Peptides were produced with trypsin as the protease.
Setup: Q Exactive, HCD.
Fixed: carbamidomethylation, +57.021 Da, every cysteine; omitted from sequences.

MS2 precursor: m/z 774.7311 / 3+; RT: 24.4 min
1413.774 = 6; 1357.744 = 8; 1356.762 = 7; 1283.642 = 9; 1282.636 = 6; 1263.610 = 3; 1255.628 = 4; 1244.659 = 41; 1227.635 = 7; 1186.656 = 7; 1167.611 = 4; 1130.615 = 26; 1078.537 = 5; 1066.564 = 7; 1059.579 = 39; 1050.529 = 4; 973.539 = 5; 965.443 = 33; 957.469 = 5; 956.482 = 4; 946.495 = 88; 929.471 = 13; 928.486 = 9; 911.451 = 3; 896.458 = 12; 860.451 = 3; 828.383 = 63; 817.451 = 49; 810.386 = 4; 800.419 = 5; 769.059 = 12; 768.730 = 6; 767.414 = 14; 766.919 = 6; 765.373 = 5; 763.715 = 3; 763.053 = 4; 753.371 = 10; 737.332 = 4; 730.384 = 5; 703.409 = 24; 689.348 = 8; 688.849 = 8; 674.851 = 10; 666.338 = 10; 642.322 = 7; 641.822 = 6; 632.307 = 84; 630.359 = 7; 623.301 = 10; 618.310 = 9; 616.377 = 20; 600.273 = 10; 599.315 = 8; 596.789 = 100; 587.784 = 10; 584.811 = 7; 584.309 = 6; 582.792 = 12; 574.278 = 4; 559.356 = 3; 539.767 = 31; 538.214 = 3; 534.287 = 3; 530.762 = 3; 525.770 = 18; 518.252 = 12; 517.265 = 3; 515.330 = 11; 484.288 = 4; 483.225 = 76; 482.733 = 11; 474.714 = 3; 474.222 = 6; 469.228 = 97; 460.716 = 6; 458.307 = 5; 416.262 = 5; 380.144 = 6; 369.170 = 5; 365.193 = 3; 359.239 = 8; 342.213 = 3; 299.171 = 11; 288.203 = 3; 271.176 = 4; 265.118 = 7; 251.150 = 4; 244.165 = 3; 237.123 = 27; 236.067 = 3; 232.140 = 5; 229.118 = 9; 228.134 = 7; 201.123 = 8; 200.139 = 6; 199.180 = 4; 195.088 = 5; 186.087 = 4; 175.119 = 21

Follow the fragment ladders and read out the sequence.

The 3+ precursor ion, m/z 774.7311, has neutral mass 2321.171 Da.

y series | from C-terminus | start H2O + H+ (19.018):
y1 175.119: +156.101 = R
y2 288.203: +113.084 = L/I
y3 359.239: +71.036 = A
y4 458.307: +99.068 = V
y5 559.356: +101.049 = T
y6 616.377: +57.021 = G
y7 703.409: +87.032 = S
y8 817.451: +114.042 = N
y9 946.495: +129.044 = E
y10 1059.579: +113.084 = L/I
y11 1130.615: +71.036 = A
y12 1244.659: +114.044 = N
y13 1357.744: +113.085 = L/I
Last y ion to MH+: 964.43 = an unassigned stretch

b ions read from the N-terminal end; the starting point is a proton (1.007):
b2 229.118: +228.111 = possibly D + L/I, or E + V, or M + P
b4 484.288: +255.170 = possibly R + V
b5 599.315: +115.027 = D
b7 828.383: +229.068 = possibly D + N
b8 965.443: +137.060 = H
b ion 1263.610: +298.167 = an unassigned stretch

Result: (228.111 Da)(255.170 Da)D(229.068 Da)HLNALENSGTVALR, incomplete where a mass is shown. Each L may be isoleucine.

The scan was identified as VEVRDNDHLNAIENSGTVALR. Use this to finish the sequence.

Gap 228.111 -> VE (228.111)
Gap 255.170 -> VR (255.170)
Gap 229.068 -> ND (229.070)
The whole peptide comes to 2321.172 Da, against 2321.171 measured.

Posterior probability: 0.99
Interpreted peaks:
175.119  y1
186.087  int(NA)
200.139  int(LN-CO)
201.123  a2
228.134  int(LN)
229.118  b2
251.150  int(HL)
271.176  y2-NH3
288.203  y2
299.171  int(LNA)
342.213  y3-NH3
359.239  y3
365.193  int(HLN)
458.307  y4
474.222  b8-H2O++
474.714  b8-NH3++
483.225  b8++
484.288  b4
530.762  b9-H2O++
539.767  b9++
559.356  y5
587.784  b10-H2O++
596.789  b10++
599.315  b5
616.377  y6
623.301  b11-H2O++
632.307  b11++
688.849  b12++
689.348  b12++ M+1
703.409  y7
753.371  b13++
768.730  p-H2O+++
769.059  p-NH3+++
800.419  y8-NH3
810.386  b14++
817.451  y8
828.383  b7
928.486  y9-H2O
929.471  y9-NH3
946.495  y9
965.443  b8
1059.579  y10
1130.615  y11
1227.635  y12-NH3
1244.659  y12
1263.610  b11
1357.744  y13
Probable second peptide in the scan: TYDTGIEHDVALGR, 2+, precursor 773.88. Ions: y2 232.140, b2 265.118, b3 380.144, y4 416.262, y5 515.330, b5 538.214, y6 630.359, y7 767.414, y8 896.458, y10 1066.564, y11 1167.611, y12 1282.636